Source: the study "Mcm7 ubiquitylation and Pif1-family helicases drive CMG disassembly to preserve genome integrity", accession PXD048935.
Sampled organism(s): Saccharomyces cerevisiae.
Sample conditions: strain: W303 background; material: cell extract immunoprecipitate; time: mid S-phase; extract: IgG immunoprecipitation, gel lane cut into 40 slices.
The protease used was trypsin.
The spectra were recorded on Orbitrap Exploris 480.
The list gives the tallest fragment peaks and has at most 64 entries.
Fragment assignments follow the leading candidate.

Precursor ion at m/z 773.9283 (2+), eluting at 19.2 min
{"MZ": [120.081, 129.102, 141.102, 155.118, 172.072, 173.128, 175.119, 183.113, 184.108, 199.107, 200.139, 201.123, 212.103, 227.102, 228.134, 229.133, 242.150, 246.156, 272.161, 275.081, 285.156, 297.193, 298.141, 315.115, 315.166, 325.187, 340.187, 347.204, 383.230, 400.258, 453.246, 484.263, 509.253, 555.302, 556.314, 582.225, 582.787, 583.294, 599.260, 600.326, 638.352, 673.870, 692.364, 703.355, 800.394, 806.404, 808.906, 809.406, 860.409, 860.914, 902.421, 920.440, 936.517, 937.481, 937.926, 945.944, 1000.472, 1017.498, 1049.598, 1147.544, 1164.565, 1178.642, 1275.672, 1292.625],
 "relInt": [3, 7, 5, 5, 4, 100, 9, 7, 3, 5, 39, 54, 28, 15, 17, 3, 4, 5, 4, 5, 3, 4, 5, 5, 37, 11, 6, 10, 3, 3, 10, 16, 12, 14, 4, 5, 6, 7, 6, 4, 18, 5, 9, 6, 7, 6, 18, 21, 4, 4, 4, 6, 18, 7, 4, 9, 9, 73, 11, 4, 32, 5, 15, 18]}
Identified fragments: y8 at 936.517, y9 +I at 1049.598, y10 +E at 1178.642, y11^2 +P at 638.352, y12^2 +A at 673.870, b2 +SI at 201.123, b3 +A at 272.161, y1-H2O at 129.102, b2-H2O at 183.113, b13-NH3^2 at 692.364, a2 at 173.128, int GNL at 285.156, int APE at 298.141, int PEI at 340.187
First choice: SIAPEIYGNLDVKK, 0.90
Calculated mass: 1545.8403 Da
Matched intensity: 31%
Backbone bonds with an ion: 5 of 13
Measured neutral mass: 1545.842 Da